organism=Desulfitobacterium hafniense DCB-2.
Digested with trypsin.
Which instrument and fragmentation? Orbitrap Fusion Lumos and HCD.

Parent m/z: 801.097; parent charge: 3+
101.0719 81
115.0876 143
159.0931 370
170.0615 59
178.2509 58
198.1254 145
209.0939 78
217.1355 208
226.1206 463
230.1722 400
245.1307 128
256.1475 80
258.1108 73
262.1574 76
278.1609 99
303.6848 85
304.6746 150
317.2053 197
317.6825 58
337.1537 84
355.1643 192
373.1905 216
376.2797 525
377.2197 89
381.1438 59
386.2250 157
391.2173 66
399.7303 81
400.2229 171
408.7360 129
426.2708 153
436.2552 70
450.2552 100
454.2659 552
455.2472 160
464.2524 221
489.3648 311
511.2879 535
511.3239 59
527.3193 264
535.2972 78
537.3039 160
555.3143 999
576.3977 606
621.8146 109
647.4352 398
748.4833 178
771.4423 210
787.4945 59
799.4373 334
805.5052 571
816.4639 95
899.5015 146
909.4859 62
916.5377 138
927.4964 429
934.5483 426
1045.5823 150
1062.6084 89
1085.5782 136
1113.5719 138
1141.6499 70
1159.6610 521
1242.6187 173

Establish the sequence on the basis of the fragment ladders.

Precursor m/z = 801.097, charge = 3+, neutral mass = 2400.269 Da.

y series, reading in from the C-terminus, initial value water plus a proton (19.018):
y1 376.2797: +357.2619 = K(+229.16)
y2 489.3648: +113.0851 = L/I
y3 576.3977: +87.0329 = S
y4 647.4352: +71.0375 = A
y5 748.4833: +101.0481 = T
y6 805.5052: +57.0219 = G
y7 934.5483: +129.0431 = E
y8 1062.6084: +128.0601 = Q
y9 1159.6610: +97.0526 = P
End of the y ladder to MH+: 1241.62 = a stretch that the mass alone does not identify

b series, N-terminal residue first, counted from a proton (1.007):
b1 317.2053: +316.1980 = S with the terminal +229.16
b2 454.2659: +137.0606 = H
b3 555.3143: +101.0484 = T
b5 799.4373: +244.1230 = a gap that could be F + P, or L/I + M
b6 927.4964: +128.0591 = Q
b7 1113.5719: +186.0755 = W
b8 1242.6187: +129.0468 = E

The steps fix (tmt)-SHT[gap 244.1230]QWEPQEGTASLK(tmt), where a mass stands for residues that they leave open. L = Leu or Ile.

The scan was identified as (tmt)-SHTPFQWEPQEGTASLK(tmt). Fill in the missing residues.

- PF: calculated 244.121, observed 244.1230
Peptide mass: 2400.248 Da (calculated).

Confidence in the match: 0.99
Labelled peaks: 101.0719 is imm(Q), 159.0931 is imm(W), 198.1254 is int. PQ-CO, 217.1355 is int. PF-CO, 226.1206 is int. PQ, 230.1722 is whole tag, 245.1307 is int. PF, 258.1108 is int. QE, 278.1609 is b3++, 317.2053 is b1+, 317.6825 is b4-H2O++, 337.1537 is int. EPQ-H2O, 355.1643 is int. EPQ, 373.1905 is int. PFQ, 376.2797 is y1+, 391.2173 is b5-H2O++, 400.2229 is b5++, 426.2708 is a2+, 436.2552 is b2-H2O+, 454.2659 is b2+, 455.2472 is b6-H2O++, 464.2524 is b6++, 489.3648 is y2+, 527.3193 is a3+, 537.3039 is b3-H2O+, 555.3143 is b3+, 576.3977 is y3+, 621.8146 is b8++, 647.4352 is y4+, 748.4833 is y5+, 771.4423 is a5+, 787.4945 is y6-H2O+, 799.4373 is b5+, 805.5052 is y6+, 899.5015 is a6+, 909.4859 is b6-H2O+, 916.5377 is y7-H2O+, 927.4964 is b6+, 934.5483 is y7+, 1045.5823 is y8-NH3+, 1062.6084 is y8+, 1085.5782 is a7+, 1113.5719 is b7+, 1141.6499 is y9-H2O+, 1159.6610 is y9+, 1242.6187 is b8+